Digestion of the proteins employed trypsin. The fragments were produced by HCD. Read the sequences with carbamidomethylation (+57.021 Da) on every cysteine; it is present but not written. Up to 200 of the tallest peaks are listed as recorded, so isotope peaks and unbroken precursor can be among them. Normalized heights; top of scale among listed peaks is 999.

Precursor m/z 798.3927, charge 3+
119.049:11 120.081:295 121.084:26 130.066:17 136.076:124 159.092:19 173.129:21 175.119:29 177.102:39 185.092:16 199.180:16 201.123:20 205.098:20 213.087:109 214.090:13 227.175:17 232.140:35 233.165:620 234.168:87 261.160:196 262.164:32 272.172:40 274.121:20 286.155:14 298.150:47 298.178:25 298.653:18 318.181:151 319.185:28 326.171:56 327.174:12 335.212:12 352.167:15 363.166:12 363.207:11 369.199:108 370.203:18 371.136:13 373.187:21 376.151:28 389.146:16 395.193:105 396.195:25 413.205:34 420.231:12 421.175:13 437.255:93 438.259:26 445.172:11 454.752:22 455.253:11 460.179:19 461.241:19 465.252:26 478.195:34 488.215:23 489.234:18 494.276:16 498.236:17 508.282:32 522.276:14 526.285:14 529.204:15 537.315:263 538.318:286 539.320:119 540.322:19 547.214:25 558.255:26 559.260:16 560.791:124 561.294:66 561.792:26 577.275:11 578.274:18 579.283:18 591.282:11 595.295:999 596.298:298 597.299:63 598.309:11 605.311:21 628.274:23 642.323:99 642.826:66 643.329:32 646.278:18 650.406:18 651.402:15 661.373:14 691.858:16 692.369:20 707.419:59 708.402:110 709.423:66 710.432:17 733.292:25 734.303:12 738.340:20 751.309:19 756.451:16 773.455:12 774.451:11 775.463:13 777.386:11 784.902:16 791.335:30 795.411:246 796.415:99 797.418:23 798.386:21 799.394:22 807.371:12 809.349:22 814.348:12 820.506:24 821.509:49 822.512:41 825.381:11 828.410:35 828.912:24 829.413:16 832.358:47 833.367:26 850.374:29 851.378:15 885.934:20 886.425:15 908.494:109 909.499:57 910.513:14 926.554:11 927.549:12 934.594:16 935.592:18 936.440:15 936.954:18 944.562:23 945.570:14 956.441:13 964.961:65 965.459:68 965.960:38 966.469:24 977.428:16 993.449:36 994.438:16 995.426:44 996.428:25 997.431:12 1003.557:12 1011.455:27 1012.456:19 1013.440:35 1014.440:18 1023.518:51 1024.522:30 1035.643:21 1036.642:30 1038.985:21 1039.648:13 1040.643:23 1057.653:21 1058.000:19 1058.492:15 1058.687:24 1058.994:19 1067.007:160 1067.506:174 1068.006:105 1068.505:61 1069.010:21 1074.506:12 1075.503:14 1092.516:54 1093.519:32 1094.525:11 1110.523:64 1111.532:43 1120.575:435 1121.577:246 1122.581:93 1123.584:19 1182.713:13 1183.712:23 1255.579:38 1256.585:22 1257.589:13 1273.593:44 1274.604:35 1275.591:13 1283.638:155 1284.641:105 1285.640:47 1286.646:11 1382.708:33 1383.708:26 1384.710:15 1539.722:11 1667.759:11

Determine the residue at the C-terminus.
Residue: arginine (R).

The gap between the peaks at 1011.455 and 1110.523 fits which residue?
That is a gap of 99.068, so it matches valine (V) (residue mass 99.068).

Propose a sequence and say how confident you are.
FIGFGTDSWVYPN[Deamidated]ISIPEHGR
Est. probability: 99%

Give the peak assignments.
120.08	imm(F)
121.08	imm(F)+i
136.08	imm(Y)
159.09	imm(W)
173.13	internal-IS-CO
175.12	y1
177.10	internal-GF-CO
185.09	internal-PN[Deamidated]-CO
201.12	internal-IS
205.10	internal-GF
213.09	internal-PN[Deamidated]
214.09	internal-PN[Deamidated]+i
232.14	y2
233.17	a2
234.17	a2+i
261.16	b2
262.16	b2+i
286.16	internal-WV
298.15	y5^2
298.18	internal-SIP
298.65	y5^2+i
318.18	b3
319.19	b3+i
326.17	internal-PN[Deamidated]I
327.17	internal-PN[Deamidated]I+i
363.17	internal-GFGT
369.20	y3
370.20	y3+i
371.14	internal-DSW-H2O
373.19	internal-SWV
376.15	internal-YPN[Deamidated]
389.15	internal-DSW
413.21	internal-PN[Deamidated]IS
421.18	internal-FGTD
437.26	a4
438.26	a4+i
454.75	y8^2
455.25	y8^2+i
465.25	b4
488.22	internal-DSWV
489.23	internal-YPN[Deamidated]I
494.28	a5
522.28	b5
526.29	internal-PN[Deamidated]ISI
560.79	y10^2
561.29	y10^2+i
561.79	y10^2+2i
578.27	y5-NH3
595.30	y5
596.30	y5+i
597.30	y5+2i
605.31	b6-H2O
642.32	y11^2
642.83	y11^2+i
643.33	y11^2+2i
691.86	y12^2
738.34	b7
784.90	y13^2
795.41	y7
796.42	y7+i
797.42	y7+2i
798.39	precursor^3
807.37	b8-H2O
825.38	b8
828.41	y14^2
828.91	y14^2+i
829.41	y14^2+2i
885.93	y15^2
908.49	y8
909.50	y8+i
956.44	y17-NH3^2
964.96	y17^2
965.46	y17^2+i
965.96	y17^2+2i
966.47	y17^2+3i
993.45	b9-H2O
1011.46	b9
1012.46	b9+i
1023.52	y9
1024.52	y9+i
1067.01	y19^2
1067.51	y19^2+i
1068.01	y19^2+2i
1068.51	y19^2+3i
1092.52	b10-H2O
1093.52	b10-H2O+i
1094.53	b10-H2O+2i
1110.52	b10
1111.53	b10+i
1120.58	y10
1121.58	y10+i
1122.58	y10+2i
1123.58	y10+3i
1255.58	b11-H2O
1256.59	b11-H2O+i
1257.59	b11-H2O+2i
1273.59	b11
1274.60	b11+i
1283.64	y11
1284.64	y11+i
1285.64	y11+2i
1286.65	y11+3i
1382.71	y12
1383.71	y12+i
1384.71	y12+2i
1667.76	b15-H2O

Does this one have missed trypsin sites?
The peptide contains none.